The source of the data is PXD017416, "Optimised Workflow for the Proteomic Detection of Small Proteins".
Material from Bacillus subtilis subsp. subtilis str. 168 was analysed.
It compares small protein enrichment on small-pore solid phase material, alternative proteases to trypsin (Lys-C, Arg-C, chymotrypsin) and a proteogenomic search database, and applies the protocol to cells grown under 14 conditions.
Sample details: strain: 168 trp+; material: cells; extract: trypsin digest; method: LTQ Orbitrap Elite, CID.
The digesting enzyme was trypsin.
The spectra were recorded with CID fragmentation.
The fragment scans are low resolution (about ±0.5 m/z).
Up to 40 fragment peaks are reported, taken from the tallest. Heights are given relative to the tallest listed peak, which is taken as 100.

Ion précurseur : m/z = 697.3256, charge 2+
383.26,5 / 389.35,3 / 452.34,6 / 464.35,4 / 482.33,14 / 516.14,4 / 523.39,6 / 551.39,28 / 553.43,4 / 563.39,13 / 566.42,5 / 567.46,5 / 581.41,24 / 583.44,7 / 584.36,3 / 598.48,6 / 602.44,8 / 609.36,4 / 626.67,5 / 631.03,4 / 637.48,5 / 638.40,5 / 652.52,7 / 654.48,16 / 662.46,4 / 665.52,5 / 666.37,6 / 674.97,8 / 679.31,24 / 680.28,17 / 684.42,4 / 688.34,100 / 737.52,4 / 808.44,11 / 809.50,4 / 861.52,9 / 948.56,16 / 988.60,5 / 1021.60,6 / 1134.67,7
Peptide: QMGESC(cam)VNVIEK (90%)
Modified residues: carbamidomethylation on C6
Calculated monoisotopic mass: 1392.6377 Da
Error: -0.8 ppm
Bonds covered: 5 of 11
Organism: Bacillus subtilis
Matched peaks:
383.26,5 = ? / 389.35,3 = y3 / 452.34,6 = ? / 464.35,4 = ? / 482.33,14 = ? / 516.14,4 = b5-NH3 / 523.39,6 = ? / 551.39,28 = ? / 553.43,4 = ? / 563.39,13 = ? / 566.42,5 = ? / 567.46,5 = ? / 581.41,24 = ? / 583.44,7 = ? / 584.36,3 = ? / 598.48,6 = ? / 602.44,8 = y5 / 609.36,4 = ? / 626.67,5 = ? / 631.03,4 = ? / 637.48,5 = ? / 638.40,5 = ? / 652.52,7 = ? / 654.48,16 = ? / 662.46,4 = ? / 665.52,5 = ? / 666.37,6 = ? / 674.97,8 = ? / 679.31,24 = ? / 680.28,17 = ? / 684.42,4 = y6-NH3 / 688.34,100 = p-H2O++ / 737.52,4 = ? / 808.44,11 = ? / 809.50,4 = ? / 861.52,9 = y7 / 948.56,16 = y8 / 988.60,5 = b9-NH3 / 1021.60,6 = ? / 1134.67,7 = y10